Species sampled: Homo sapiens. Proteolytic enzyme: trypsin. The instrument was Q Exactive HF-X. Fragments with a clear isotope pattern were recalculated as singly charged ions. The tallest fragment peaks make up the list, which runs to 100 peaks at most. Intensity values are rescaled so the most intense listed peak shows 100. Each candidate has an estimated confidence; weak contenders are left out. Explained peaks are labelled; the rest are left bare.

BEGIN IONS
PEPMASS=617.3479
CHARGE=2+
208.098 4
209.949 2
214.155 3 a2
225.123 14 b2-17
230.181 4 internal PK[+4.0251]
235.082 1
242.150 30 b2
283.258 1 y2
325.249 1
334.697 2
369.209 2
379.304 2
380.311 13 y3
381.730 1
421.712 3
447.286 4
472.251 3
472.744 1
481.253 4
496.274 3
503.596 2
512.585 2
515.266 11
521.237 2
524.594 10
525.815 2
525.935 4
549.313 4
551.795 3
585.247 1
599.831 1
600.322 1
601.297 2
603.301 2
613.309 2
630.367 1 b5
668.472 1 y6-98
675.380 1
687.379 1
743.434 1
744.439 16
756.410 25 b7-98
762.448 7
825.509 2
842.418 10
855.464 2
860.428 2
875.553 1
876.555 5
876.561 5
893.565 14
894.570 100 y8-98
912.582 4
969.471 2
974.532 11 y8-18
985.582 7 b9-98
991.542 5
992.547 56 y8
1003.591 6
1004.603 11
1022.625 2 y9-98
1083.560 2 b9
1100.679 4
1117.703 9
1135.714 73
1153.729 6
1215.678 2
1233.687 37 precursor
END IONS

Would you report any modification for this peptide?
Affirmative: a heavy SILAC label on R5, phosphorylation on S7, a SILAC label on K9 and a SILAC label on K10.

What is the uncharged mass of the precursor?
The expression (m/z − 1.00728) × 2 evaluates to 1232.681 Da.

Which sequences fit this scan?
LQPER[+6.0201]GS[+79.9663]PK[+4.0251]K[+4.0251] (99%)

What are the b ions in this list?
b2, b5 and b9.

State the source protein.
Apoptotic chromatin condensation inducer in the nucleus (ACIN1, Q9UKV3), residues 723 to 732.

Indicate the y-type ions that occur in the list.
y2, y3 and y8.